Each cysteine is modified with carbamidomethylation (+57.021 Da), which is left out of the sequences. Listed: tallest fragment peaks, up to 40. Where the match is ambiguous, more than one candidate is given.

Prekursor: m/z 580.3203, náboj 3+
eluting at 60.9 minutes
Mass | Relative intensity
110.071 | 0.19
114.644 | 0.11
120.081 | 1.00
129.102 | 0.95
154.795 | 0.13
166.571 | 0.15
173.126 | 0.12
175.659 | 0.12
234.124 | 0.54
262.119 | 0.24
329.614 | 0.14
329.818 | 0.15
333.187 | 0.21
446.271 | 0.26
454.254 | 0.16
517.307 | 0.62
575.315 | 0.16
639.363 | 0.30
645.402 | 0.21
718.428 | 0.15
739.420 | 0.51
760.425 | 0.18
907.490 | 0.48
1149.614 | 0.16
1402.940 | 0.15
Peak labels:
imm. F	120.081
a2	234.124
b2	262.119
y3	333.187
y4	446.271
y8^2	454.254
y5	517.307
y10^2	575.315
y11^2	639.363
y6	645.402
y13^2	739.420
y7	760.425
y8	907.490
y10	1149.614
Possible peptides: {"NFSIKEIFDKAISAR": 0.99}
Modifications: none; Molecular formula: C79H127N21O23; Theoretical neutral mass: 1737.9414 Da; Intensity explained: 68%; Bonds covered: 9 of 14; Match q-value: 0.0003; Source protein: Bifunctional epoxide hydrolase 2 (EPHX2, P34913); Observed mass: 1737.939 Da; Stretches of unproven order: N1-F2, S3-I4, E6-I7, S13-R15

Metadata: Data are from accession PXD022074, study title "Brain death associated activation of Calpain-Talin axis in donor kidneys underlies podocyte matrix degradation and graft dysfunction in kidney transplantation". The sample material stems from Homo sapiens. Recorded for this sample: run type: fraction series; material: kidney cortex biopsy, pooled; fraction: gel slice 12. For digestion, trypsin was used. Measured on Q Exactive HF.